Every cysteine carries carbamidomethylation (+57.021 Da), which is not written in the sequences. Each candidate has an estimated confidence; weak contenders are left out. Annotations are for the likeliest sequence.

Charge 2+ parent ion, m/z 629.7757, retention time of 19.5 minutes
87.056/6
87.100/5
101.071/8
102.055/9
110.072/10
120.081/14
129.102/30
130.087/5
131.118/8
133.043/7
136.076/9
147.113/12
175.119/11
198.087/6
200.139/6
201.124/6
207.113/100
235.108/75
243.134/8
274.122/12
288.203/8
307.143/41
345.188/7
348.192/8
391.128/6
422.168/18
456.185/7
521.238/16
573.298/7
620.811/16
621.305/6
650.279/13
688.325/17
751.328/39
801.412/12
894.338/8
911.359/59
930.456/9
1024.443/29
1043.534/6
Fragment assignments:
y1 +K 147.113
y2 +C 307.143
y3 +D 422.168
y4 +V 521.238
y5 +E 650.279
y6 +T 751.328
y7 +C 911.359
y7^2+ 456.185
y8 +I 1024.443
b2 +SF 235.108
b3 +I 348.192
y1-18 129.102
y1-17 130.087
y7-17 894.338
a2 207.113
internal IC 274.122
internal CTE 391.128
imm. E 102.055
imm. F 120.081
imm. C(cam) 133.043
Proposed peptide: SFICTEVDCK
Certainty: 0.99
Modifications: only the fixed ones
Precursor mass error: -0.1 ppm
Matched intensity: 75%
Bond coverage: 8 of 9
Protein match: Fermitin family homolog 2 (FERMT2, Q96AC1)
Observed mass: 1257.537 Da

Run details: Organism of origin: Homo sapiens. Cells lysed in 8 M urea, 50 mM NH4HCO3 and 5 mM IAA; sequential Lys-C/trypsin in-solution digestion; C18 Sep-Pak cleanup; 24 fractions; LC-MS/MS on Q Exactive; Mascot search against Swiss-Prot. Conditions of this sample: run type: fraction series; strain: Hep3B; material: cells; health: hepatocellular carcinoma; method: Q Exactive, data-dependent LC-MS/MS; fraction: fraction 23. Method used for fragmentation: HCD.